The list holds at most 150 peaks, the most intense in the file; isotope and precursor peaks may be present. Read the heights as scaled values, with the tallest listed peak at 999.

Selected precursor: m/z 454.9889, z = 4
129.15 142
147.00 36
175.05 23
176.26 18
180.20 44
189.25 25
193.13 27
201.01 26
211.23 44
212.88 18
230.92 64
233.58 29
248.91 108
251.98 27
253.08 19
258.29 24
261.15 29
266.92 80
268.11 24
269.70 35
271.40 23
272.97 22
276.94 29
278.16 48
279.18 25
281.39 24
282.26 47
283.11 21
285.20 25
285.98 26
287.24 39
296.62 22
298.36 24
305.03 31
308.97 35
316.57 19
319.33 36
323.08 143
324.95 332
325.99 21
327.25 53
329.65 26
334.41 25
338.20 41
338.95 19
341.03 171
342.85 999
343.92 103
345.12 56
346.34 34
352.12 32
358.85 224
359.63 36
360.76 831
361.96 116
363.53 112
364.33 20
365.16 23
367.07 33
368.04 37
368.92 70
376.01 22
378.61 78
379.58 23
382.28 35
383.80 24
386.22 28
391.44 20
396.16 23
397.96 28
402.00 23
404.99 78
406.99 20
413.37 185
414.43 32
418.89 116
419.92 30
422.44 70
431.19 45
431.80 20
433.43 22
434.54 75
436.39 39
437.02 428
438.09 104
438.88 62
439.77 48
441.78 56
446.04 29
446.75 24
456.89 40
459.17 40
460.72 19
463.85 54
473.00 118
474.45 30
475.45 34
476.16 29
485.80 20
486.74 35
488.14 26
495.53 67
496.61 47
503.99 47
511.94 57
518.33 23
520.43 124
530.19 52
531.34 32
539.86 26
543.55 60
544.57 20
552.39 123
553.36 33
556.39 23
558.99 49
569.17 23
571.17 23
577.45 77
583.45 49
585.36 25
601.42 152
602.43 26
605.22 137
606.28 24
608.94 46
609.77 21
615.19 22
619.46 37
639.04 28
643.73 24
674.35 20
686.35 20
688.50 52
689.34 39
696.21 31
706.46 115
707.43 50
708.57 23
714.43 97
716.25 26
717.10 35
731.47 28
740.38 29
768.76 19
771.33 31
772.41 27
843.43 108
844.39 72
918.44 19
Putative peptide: AGKEGSAILM[Oxidation]HTSSQKR (99%)
Modifications: oxidation on M10
Molecular formula: C74H129N25O26S
Theoretical neutral mass: 1815.9261 Da
Peak annotations:
y(3)-H2O+ or y(7)-H2O++	413.37
b(7)+	601.42
b(2)+	129.15
y(9)++	552.39
y(6)+	706.46
y(7)+	843.43
b(8)+	714.43
y(7)+ isotope	844.39
y(6)+ isotope	707.43
b(4)+	386.22
b(7)+ isotope	602.43
y(4)+	518.33

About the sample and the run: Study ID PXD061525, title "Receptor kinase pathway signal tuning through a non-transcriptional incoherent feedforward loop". Origin (species): Arabidopsis thaliana. Recorded for this sample: treatment: mock; material: seedlings; time: 2 h treatment; extract: anti-GFP immunoprecipitate, MAKR5 gel band 60-100 kDa. Enzyme: trypsin. These spectra were measured on Orbitrap Fusion. Low-resolution MS/MS; allow 0.5 m/z on fragment masses.